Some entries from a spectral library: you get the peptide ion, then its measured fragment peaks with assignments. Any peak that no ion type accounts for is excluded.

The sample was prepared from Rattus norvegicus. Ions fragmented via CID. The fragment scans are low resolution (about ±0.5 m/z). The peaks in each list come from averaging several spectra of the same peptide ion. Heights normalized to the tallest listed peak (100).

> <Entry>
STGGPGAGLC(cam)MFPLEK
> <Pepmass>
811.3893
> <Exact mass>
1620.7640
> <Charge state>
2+
(1094.50,100) <y9>;(660.50,96) <y12^2>;(486.30,88) <y4>;(717.70,55) <y14^2>
(1095.60,45) <y9 isotope>;(924.40,44) <y7>;(689.00,39) <y13^2>;(633.40,30) <y5>
(1136.40,25) <b12>;(487.30,18) <y4 isotope>;(1037.40,18) <y8>;(764.40,17) <y6>
(971.30,15) <b11-H2O>;(925.50,15) <y7 isotope>;(1165.40,14) <y10>;(510.30,13) <b7-H2O or y8-H2O^2>
(1137.50,11) <b12 isotope>
Confidence: firm

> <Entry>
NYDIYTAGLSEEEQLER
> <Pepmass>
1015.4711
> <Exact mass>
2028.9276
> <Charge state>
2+
(1189.50,100) <y10>;(1361.70,45) <y12>;(1190.40,38) <y10 isotope>;(1260.50,33) <y11>
(932.40,32) <y7>;(1362.50,26) <y12 isotope>;(1132.60,25) <y9>;(803.30,25) <y6>
(545.40,23) <y4>;(1855.80,19) <b16>;(674.40,19) <y5>;(824.40,17) <b7-NH3>
Confidence: firm

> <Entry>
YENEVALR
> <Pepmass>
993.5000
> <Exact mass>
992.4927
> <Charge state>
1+
(701.30,100) <y6>;(976.40,64) <precursor-NH3>;(458.30,35) <y4>;(684.40,16) <y6-NH3>
(702.40,13) <y6 isotope>;(685.40,3) <y6-NH3 isotope>
Confidence: firm

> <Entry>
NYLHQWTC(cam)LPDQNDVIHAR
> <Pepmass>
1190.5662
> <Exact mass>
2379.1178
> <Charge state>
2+
(1164.50,100) <y10>;(952.50,62) <y8>;(1165.60,45) <y10 isotope>;(995.80,40) <y16^2>
(1216.50,37) <b9>;(1428.50,36) <b11>;(1538.70,31) <y13>;(1724.80,27) <y14>
(953.50,24) <y8 isotope>;(595.40,24) <y5>;(1725.80,22) <y14 isotope>;(1429.60,21) <b11 isotope>
(1539.70,20) <y13 isotope>;(1217.60,20) <b9 isotope>;(1277.60,18) <y11>;(1437.60,17) <y12>
(935.50,15) <y8-NH3>;(1785.70,14) <b14>;(934.50,12) <y8-H2O or b15-NH3^2>;(1103.40,12) <b8>
(1786.70,12) <b14 isotope>;(1052.00,12) <y17^2>;(656.30,11) <b5>;(1199.50,10) <b9-NH3>
(1438.60,10) <y12 isotope>;(842.40,10) <b6>;(1278.60,10) <y11 isotope>;(1998.00,9) <b16>
(1411.60,9) <b11-NH3>;(1999.00,9) <b16 isotope>;(1835.70,8) <y15-NH3>
Confidence: firm